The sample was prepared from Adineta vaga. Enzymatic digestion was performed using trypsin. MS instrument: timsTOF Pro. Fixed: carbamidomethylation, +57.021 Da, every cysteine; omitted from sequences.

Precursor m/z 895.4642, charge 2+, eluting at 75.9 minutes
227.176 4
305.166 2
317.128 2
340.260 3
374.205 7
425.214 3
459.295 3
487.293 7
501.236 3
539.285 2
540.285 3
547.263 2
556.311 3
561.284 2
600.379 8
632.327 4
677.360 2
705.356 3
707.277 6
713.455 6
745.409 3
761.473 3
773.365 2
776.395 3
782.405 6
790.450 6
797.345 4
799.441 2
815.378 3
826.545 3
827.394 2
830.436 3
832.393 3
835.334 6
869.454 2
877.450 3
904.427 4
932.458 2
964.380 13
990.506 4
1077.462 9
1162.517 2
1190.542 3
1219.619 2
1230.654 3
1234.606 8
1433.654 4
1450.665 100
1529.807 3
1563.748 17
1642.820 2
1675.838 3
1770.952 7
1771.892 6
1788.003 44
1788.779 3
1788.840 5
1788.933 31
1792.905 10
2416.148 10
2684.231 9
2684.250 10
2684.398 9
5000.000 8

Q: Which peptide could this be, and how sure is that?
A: LIIPYLIEQCQDER, high

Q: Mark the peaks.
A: 707.277 y5; 835.334 y6; 964.380 y7; 1077.462 y8; 1190.542 y9; 1450.665 y11; 1563.748 y12; 227.176 b2; 340.260 b3; 600.379 b5; 713.455 b6; 826.545 b7; 1433.654 y11-NH3; 773.365 y12-H2O^2+; 374.205 int(IPY); 487.293 int(IIPY)

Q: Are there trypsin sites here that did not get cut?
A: No, none.